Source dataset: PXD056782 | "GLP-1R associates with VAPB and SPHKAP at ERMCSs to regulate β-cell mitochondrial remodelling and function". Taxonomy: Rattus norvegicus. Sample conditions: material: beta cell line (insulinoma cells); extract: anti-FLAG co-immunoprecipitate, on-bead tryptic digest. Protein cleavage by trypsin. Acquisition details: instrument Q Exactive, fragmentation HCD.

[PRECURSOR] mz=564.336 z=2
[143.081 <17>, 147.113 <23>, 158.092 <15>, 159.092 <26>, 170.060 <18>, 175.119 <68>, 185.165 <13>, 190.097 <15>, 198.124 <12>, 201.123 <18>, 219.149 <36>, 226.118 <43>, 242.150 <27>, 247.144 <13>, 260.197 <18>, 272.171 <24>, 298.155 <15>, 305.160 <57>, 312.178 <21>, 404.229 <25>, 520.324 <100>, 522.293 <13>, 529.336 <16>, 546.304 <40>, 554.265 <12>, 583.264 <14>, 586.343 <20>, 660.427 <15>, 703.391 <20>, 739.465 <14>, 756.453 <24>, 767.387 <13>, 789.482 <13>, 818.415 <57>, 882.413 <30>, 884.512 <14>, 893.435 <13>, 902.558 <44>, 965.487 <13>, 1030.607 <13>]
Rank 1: PQLESLSIIK (secure, 99%)
Modified residues: none
Formula: C51H90N12O16
From protein: Senataxin (Setx, A0A8I5ZYQ6)
Protein's organism: Rattus norvegicus
Fragment annotation:
147.113 → y1
260.197 → y2
660.427 → y6
902.558 → y8
1030.607 → y9
226.118 → b2
198.124 → a2